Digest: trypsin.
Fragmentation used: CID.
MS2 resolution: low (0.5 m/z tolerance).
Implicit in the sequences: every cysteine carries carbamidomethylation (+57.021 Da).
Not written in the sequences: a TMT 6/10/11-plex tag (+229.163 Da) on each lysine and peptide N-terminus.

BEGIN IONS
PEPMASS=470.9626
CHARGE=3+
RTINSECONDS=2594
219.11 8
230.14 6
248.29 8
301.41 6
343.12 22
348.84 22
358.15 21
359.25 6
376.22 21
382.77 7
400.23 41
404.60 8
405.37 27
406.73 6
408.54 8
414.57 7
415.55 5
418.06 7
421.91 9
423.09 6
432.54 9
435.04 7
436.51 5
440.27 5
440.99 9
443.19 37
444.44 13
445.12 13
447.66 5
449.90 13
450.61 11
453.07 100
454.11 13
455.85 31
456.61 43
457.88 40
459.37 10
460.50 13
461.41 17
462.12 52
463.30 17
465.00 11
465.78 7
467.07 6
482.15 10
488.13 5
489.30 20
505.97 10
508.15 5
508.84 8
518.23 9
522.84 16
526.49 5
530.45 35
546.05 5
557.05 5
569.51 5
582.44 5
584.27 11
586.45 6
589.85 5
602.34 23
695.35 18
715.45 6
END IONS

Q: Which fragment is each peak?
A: 376.22 y_1; 489.30 y_2; 602.34 y_3; 715.45 y_4; 488.13 b_2; 348.84 b_4^2; 405.37 b_5^2; 358.15 y_4^2 or y_1-H2O; 462.12 y_6^2 or b_6^2; 465.00 parent-H2O^3

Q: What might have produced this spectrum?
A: EEAHLLLK
Match confidence: 90%

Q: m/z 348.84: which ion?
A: Assignment for m/z 348.84: b_4^2, i.e. the first 4 residues (EEAH), charge 2+.

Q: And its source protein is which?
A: CUB and sushi domain-containing protein 1 (Csmd1, Q923L3), residues 3406 to 3413.

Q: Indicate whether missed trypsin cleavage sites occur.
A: Missed cleavages: none.

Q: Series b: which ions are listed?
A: b2, b4 and b5.